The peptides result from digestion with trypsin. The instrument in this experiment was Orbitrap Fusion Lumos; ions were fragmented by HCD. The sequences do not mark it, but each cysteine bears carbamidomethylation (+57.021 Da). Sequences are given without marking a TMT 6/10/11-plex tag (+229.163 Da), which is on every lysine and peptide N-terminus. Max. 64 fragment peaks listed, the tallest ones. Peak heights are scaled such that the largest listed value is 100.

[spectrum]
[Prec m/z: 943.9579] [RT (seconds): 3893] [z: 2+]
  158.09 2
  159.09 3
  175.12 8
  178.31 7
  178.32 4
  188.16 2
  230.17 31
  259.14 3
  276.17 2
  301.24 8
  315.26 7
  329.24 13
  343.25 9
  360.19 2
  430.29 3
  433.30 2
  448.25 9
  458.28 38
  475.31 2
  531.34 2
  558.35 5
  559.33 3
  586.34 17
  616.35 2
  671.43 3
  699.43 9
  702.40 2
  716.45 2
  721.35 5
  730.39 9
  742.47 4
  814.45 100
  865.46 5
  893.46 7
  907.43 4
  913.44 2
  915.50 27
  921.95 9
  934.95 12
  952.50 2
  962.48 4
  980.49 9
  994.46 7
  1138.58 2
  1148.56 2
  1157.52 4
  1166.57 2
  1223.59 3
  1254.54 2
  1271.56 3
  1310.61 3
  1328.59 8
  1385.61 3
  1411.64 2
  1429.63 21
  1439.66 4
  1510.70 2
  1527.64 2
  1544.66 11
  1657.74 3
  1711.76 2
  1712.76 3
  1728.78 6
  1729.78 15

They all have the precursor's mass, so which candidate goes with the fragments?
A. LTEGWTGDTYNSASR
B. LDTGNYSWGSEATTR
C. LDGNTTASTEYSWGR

Option B. Per candidate, the matched b and y ions number 3 for A, 23 for B and 7 for C.

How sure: 0.99
Fragment assignments: y1-NH3 = 158.09, imm(W) = 159.09, y1 = 175.12, cleaved tag = 230.17, y2-NH3 = 259.14, y2 = 276.17, a1 = 315.26, b1 = 343.25, y3-NH3 = 360.19, a2 = 430.29, y4 = 448.25, b2 = 458.28, a3 = 531.34, b3 = 559.33, b4 = 616.35, a5 = 702.40, y7 = 721.35, b5 = 730.39, a6 = 865.46, b6 = 893.46, y8 = 907.43, precursor-H2O^2 = 934.95, a7 = 952.50, b7-H2O = 962.48, b7 = 980.49, y9 = 994.46, a8 = 1138.58, b8-H2O = 1148.56, y10 = 1157.52, b8 = 1166.57, b9 = 1223.59, y11-NH3 = 1254.54, y11 = 1271.56, b10 = 1310.61, y12 = 1328.59, y13 = 1429.63, b11 = 1439.66, b12 = 1510.70, y14-NH3 = 1527.64, y14 = 1544.66